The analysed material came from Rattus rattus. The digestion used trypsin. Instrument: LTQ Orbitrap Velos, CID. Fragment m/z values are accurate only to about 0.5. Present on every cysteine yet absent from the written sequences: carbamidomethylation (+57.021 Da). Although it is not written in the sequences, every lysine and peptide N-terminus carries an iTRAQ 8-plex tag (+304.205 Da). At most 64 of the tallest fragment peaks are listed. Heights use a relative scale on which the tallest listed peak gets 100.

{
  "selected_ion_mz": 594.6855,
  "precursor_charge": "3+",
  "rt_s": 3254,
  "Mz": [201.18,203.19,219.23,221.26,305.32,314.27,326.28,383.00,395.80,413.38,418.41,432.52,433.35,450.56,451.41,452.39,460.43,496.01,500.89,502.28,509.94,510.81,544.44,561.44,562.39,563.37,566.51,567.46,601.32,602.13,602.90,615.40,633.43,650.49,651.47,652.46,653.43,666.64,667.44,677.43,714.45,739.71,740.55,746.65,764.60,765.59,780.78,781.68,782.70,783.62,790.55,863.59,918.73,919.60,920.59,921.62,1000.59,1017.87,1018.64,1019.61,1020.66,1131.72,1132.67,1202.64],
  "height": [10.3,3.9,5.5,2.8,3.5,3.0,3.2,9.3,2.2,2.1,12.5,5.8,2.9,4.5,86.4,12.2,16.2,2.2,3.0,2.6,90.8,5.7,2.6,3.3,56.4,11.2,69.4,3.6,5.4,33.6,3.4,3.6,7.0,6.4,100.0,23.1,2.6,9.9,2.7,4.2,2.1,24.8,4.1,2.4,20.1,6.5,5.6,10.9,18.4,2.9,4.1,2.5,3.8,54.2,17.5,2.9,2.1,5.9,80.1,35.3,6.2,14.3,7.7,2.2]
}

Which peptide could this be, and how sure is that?
* ISGDLEVLAEK (prob. 99%)

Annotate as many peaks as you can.
651.47 (y3) | 509.94 (b7 2+) | 451.41 (y1) | 1018.64 (b7) | 566.51 (b8 2+) | 562.39 (b3) | 919.60 (b6) | 1019.61 (b7 isotope) | 602.13 (b9 2+) | 652.46 (y3 isotope) | 764.60 (y4) | 920.59 (b6 isotope) | 460.43 (b6 2+) | 1131.72 (b8) | 418.41 (b1) | 452.39 (y1 isotope) | 666.64 (b10 2+) | 383.00 (y4 2+) | 1132.67 (b8 isotope) | 633.43 (y3-H2O) | 765.59 (y4 isotope) | 432.52 (y5 2+) | 677.43 (b4) | 790.55 (b5) | 326.28 (y3 2+) | 500.89 (b7-H2O 2+) | 863.59 (y5) | 746.65 (y4-H2O) | 395.80 (b5 2+) | 1000.59 (b7-H2O)

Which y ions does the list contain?
y1, y3, y4 and y5.

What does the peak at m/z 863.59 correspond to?
The peak at m/z 863.59 comes from y5, that is, the last 5 residues (VLAEK), charge 1+.

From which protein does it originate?
Acidic leucine-rich nuclear phosphoprotein 32 family member A (Anp32a, P49911, Rattus norvegicus), residues 76 to 86 (other genes whose proteins hold it: 1).

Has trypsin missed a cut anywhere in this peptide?
No, none.